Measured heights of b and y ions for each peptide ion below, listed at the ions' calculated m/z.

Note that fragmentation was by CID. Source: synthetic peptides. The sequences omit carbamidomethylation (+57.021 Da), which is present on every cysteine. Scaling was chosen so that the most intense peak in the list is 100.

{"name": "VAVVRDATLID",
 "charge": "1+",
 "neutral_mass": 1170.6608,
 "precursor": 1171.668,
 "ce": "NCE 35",
 "peaks": [[525.351, 5, "b5"], [640.378, 19, "b6"], [711.415, 2, "b7"], [803.426, 2, "y7"], [812.462, 4, "b8"], [902.494, 3, "y8"], [925.547, 34, "b9"], [1001.563, 3, "y9"], [1038.631, 100, "b10"], [1072.600, 1, "y10"]]}

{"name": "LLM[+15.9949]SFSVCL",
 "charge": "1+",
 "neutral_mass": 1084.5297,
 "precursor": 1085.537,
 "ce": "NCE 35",
 "peaks": [[374.211, 9, "b3"], [391.201, 2, "y3"], [461.243, 6, "b4"], [478.233, 4, "y4"], [608.311, 30, "b5"], [625.301, 13, "y5"], [695.343, 36, "b6"], [712.333, 36, "y6"], [794.412, 100, "b7"], [859.369, 21, "y7"], [954.442, 64, "b8"], [972.453, 4, "y8"]]}

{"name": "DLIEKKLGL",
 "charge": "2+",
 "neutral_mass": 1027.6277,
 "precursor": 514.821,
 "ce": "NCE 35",
 "peaks": [[189.123, 5, "y2"], [215.655, 3, "y4++"], [229.118, 33, "b2"], [302.207, 3, "y3"], [342.202, 11, "b3"], [344.224, 5, "y6++"], [400.766, 100, "y7++"], [420.763, 3, "b7++"], [430.302, 17, "y4"], [449.274, 4, "b8++"], [457.308, 67, "y8++"], [471.245, 6, "b4"], [558.397, 38, "y5"], [687.440, 72, "y6"], [727.435, 5, "b6"], [800.524, 35, "y7"], [840.519, 8, "b7"]]}

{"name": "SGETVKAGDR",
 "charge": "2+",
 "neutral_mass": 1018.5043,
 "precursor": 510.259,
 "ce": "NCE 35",
 "peaks": [[175.119, 38, "y1"], [273.653, 4, "y5++"], [274.103, 13, "b3"], [301.661, 2, "b6++"], [323.188, 4, "y6++"], [337.179, 2, "b7++"], [347.167, 31, "y3"], [365.690, 2, "b8++"], [373.711, 38, "y7++"], [375.151, 18, "b4"], [418.204, 71, "y4"], [423.204, 9, "b9++"], [438.233, 27, "y8++"], [466.743, 18, "y9++"], [474.219, 27, "b5"], [546.299, 100, "y5"], [602.314, 4, "b6"], [645.368, 44, "y6"], [673.352, 13, "b7"], [730.373, 7, "b8"], [746.416, 29, "y7"], [845.400, 38, "b9"], [875.458, 2, "y8"]]}

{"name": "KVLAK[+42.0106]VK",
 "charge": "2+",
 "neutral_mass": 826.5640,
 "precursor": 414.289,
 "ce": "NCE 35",
 "peaks": [[147.113, 9, "y1"], [228.171, 11, "b2"], [244.166, 2, "y4++"], [246.181, 4, "y2"], [291.702, 1, "b5++"], [300.708, 2, "y5++"], [341.255, 8, "b3"], [350.242, 3, "y6++"], [487.324, 23, "y4"], [582.397, 8, "b5"], [600.408, 100, "y5"], [681.466, 22, "b6"], [699.476, 74, "y6"]]}

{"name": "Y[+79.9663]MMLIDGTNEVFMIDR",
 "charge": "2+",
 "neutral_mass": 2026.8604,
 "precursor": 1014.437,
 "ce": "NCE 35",
 "peaks": [[290.146, 4, "y2"], [375.077, 22, "b2"], [403.230, 7, "y3"], [506.118, 26, "b3"], [534.270, 16, "y4"], [562.774, 2, "y9++"], [591.285, 12, "y10++"], [619.202, 32, "b4"], [648.798, 3, "y11++"], [681.339, 42, "y5"], [705.340, 7, "y12++"], [732.286, 33, "b5"], [780.407, 14, "y6"], [827.402, 20, "y14++"], [847.313, 14, "b6"], [892.923, 12, "y15++"], [904.334, 3, "b7"], [909.450, 31, "y7"], [1005.382, 97, "b8"], [1023.493, 12, "y8"], [1119.425, 2, "b9"], [1124.541, 6, "y9"], [1181.562, 31, "y10"], [1248.468, 16, "b10"], [1296.589, 100, "y11"], [1347.536, 15, "b11"], [1409.673, 41, "y12"], [1494.604, 9, "b12"], [1522.757, 13, "y13"], [1625.645, 4, "b13"], [1653.797, 2, "y14"], [1738.729, 11, "b14"]]}

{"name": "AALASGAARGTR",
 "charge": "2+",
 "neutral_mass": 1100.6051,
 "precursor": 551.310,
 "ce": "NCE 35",
 "peaks": [[175.119, 6, "y1"], [256.166, 32, "b3"], [276.167, 3, "y2"], [316.185, 2, "y6++"], [327.203, 6, "b4"], [333.188, 16, "y3"], [344.696, 3, "y7++"], [385.219, 1, "b9++"], [388.212, 8, "y8++"], [414.235, 12, "b5"], [423.731, 21, "y9++"], [464.254, 5, "b11++"], [471.256, 36, "b6"], [480.273, 33, "y10++"], [489.289, 13, "y4"], [515.791, 100, "y11++"], [542.293, 97, "b7"], [560.326, 3, "y5"], [613.330, 3, "b8"], [631.363, 11, "y6"], [688.385, 12, "y7"], [769.432, 22, "b9"], [775.417, 15, "y8"], [826.453, 3, "b10"], [846.454, 6, "y9"], [927.501, 27, "b11"]]}

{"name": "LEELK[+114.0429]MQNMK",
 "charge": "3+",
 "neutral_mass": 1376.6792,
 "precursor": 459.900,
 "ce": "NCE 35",
 "peaks": [[147.113, 13, "y1"], [196.602, 2, "y3++"], [243.134, 49, "b2"], [278.153, 7, "y2"], [326.151, 16, "y5++"], [364.203, 11, "b5++"], [372.177, 21, "b3"], [392.196, 38, "y3"], [429.723, 22, "b6++"], [447.220, 86, "y6++"], [485.261, 26, "b4"], [493.752, 6, "b7++"], [503.762, 28, "y7++"], [520.255, 32, "y4"], [550.774, 21, "b8++"], [568.284, 79, "y8++"], [616.294, 14, "b9++"], [632.805, 100, "y9++"], [651.295, 52, "y5"], [727.398, 10, "b5"], [858.439, 2, "b6"]]}